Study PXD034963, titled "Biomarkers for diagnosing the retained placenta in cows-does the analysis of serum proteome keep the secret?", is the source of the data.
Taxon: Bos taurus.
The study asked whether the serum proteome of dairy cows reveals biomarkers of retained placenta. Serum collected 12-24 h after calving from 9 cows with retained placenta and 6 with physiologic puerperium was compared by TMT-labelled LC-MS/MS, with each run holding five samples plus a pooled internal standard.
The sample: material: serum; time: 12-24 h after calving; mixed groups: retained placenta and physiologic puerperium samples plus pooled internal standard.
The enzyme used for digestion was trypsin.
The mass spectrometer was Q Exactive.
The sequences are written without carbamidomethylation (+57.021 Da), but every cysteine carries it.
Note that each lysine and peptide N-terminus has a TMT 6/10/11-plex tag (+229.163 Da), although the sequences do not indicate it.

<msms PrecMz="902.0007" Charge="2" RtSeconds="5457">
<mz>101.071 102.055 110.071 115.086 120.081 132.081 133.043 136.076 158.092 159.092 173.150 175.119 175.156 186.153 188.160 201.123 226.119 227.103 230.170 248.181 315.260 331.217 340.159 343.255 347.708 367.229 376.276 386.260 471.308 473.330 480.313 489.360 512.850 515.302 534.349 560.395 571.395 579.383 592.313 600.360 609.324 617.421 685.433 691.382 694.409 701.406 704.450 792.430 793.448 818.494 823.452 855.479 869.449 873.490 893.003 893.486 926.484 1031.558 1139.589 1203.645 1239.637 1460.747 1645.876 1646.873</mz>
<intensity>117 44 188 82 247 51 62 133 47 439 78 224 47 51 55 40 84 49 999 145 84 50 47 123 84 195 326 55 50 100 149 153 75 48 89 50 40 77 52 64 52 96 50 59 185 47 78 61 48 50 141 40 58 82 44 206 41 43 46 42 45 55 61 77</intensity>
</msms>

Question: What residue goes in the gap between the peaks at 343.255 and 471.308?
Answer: The gap is 128.053, which matches glutamine (Q), residue mass 128.059.

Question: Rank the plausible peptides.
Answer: LQETATWLLSQQR, 0.99

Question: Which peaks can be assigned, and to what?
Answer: [(175.119, "y1 +R"), (1031.558, "y8"), (1203.645, "y10 +TA"), (1460.747, "y12 +QE"), (343.255, "b1 +L"), (471.308, "b2 +Q"), (600.360, "b3 +E"), (701.406, "b4 +T"), (873.490, "b6 +AT"), (158.092, "y1-NH3"), (855.479, "b6-H2O"), (315.260, "a1"), (893.003, "p-H2O 2+"), (893.486, "p-NH3 2+"), (101.071, "immonium Q"), (102.055, "immonium E"), (159.092, "immonium W"), (230.170, "intact tag")]

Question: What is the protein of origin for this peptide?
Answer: Complement C4 (C4, P01030), residues 1098 to 1110 (not unique: other genes encoding it, 1).

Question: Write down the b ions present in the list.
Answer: b1, b2, b3, b4 and b6.